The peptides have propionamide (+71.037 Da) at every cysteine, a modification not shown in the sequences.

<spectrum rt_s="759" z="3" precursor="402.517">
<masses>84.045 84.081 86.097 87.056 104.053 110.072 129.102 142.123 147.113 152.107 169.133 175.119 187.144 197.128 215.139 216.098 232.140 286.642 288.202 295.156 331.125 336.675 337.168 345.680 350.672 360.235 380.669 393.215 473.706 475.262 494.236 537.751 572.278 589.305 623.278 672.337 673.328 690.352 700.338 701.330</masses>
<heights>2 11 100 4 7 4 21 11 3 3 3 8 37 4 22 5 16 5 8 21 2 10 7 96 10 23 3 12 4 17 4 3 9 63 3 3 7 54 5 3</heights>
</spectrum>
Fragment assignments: 175.119 y1, 232.140 y2, 494.236 y4, 623.278 y5, 380.669 y6(2+), 473.706 y8(2+), 537.751 y9(2+), 84.045 Imm-E-H2O, 84.081 Imm-K-NH3, 104.053 Imm-M, 110.072 Imm-H
Rank 1: MKADHEFDGR
Assignment confidence: high
Next best: none in contention
Formula: C50H76N16O17S
Calculated mass: 1204.5295 Da
Matched intensity: 10%
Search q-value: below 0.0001
Observed mass: 1204.529 Da
Order taken from the database: A3-D4, F7-D8

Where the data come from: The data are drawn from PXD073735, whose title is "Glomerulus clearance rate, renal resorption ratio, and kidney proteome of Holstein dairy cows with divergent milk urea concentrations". The material is from Bos taurus. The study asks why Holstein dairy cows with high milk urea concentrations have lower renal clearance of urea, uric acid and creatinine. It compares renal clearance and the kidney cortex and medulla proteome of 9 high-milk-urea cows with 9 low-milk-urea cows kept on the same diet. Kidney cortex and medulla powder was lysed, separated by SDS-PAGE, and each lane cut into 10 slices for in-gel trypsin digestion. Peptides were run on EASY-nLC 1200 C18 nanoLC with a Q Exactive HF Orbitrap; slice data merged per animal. Conditions of this sample: strain: German Holstein; material: kidney cortex and medulla; medium: total mixed ration, 15% crude protein. Protease for the digest: trypsin. The data come from Q Exactive HF.